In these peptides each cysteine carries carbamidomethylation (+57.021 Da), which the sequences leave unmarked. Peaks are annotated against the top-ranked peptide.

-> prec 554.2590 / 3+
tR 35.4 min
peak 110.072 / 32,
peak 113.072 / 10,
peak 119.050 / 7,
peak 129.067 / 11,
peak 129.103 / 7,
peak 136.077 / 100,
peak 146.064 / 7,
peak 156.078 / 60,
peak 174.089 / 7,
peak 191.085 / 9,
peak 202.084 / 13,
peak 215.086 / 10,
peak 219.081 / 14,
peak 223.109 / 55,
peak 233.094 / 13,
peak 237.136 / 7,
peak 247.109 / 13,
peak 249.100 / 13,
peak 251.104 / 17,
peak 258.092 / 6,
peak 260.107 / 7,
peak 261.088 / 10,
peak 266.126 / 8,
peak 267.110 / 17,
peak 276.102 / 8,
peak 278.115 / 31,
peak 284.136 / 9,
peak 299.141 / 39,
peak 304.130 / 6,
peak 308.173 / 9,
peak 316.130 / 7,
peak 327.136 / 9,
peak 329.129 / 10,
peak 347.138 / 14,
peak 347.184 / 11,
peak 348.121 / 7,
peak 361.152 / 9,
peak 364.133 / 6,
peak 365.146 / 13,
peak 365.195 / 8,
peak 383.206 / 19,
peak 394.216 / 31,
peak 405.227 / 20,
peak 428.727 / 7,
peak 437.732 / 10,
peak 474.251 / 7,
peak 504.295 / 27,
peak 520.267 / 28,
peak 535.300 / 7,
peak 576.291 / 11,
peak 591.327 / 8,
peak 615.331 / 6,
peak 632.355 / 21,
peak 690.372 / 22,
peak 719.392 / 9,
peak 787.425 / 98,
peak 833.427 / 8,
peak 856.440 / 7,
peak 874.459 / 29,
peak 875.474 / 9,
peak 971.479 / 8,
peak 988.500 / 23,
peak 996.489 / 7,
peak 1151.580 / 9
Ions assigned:
mz,ion
110.07,imm(H)
129.07,b2
136.08,imm(Y)
156.08,y1
174.09,NS-CO internal
191.09,MS-CO internal
202.08,NS internal
219.08,MS internal
223.11,SY-CO internal
233.09,SY-H2O internal
237.14,HV internal
251.10,SY internal
258.09,GMS-H2O internal
260.11,b3
266.13,y2-H2O
267.11,y2-NH3
276.10,GMS internal
278.12,YN internal
284.14,y2
299.14,YY-CO internal
308.17,GLH internal
327.14,YY internal
329.13,b4-H2O
347.14,b4
365.15,YNS internal
365.20,y3-H2O
383.21,y3
394.22,y7++
405.23,PGLH internal
428.73,y8-H2O++
437.73,y8++
504.30,PGLHV internal
520.27,y4
576.29,y10++
632.36,PGLHVQ internal
690.37,y6
787.43,y7
856.44,y8-H2O
874.46,y8
971.48,y9-NH3
988.50,y9
Plausible peptides:
- AGMSYYNSPGLHVQH (confident)
Calculated mass: 1659.7464 Da
Backbone bonds with an ion: 12 of 14
Protein: Coiled-coil domain-containing protein 6 (CCDC6, Q16204)
Species: Homo sapiens
Order taken from the database: A1-G2, G10-L11

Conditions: This sample is of Homo sapiens origin. Frag. method: HCD.